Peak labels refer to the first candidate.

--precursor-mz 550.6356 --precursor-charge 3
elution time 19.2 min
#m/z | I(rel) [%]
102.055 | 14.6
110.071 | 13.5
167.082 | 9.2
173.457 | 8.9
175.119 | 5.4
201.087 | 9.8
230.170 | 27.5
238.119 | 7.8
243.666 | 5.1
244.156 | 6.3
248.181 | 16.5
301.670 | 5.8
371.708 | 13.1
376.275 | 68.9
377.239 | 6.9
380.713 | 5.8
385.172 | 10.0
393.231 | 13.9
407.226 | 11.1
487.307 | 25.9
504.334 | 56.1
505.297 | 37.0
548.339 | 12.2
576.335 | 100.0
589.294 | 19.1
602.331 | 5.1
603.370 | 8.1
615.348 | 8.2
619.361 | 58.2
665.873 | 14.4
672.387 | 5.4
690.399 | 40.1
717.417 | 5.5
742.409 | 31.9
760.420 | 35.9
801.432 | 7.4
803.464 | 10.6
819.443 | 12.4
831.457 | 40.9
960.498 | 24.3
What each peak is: y1 376.28 | y2 504.33 | y3 619.36 | y4 690.40 | y5 819.44 | b1 377.24 | b2 505.30 | b3 576.34 | b5 760.42 | b6 831.46 | b7 960.50 | y2-NH3 487.31 | y2-NH3 2+ 244.16 | y3-NH3 602.33 | y3-NH3 2+ 301.67 | y4-H2O 672.39 | y5-H2O 801.43 | b5-H2O 742.41 | a3 548.34 | a6 803.46 | int(AE) 201.09 | int(PSAE) 385.17 | immonium E 102.06 | tag ion 230.17
Call: (+229.16)-FQAPSAEAN(+0.98)QK(+229.16)
P(correct): 99%
Mods: a TMT 6/10/11-plex tag on the N-terminus, deamidation on N9 and a TMT 6/10/11-plex tag on K11
Molecular formula: C67[13C]8H118N16[15N]2O23
Monoisotopic mass: 1648.8826 Da
Intensity explained: 80%
Backbone bonds with an ion: 9 of 10
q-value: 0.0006
From protein: Actin-related protein T2 (ACTRT2, Q8TDY3)
Organism: Homo sapiens
Order not fixed by the main ion series: P4-S5

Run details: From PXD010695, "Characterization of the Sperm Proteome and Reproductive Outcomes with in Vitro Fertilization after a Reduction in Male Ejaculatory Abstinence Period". This one is from Homo sapiens. The sample: material: sperm from semen; clinical group: normal. The enzyme used for digestion was trypsin. Fragmentation: HCD; instrument: Orbitrap Fusion.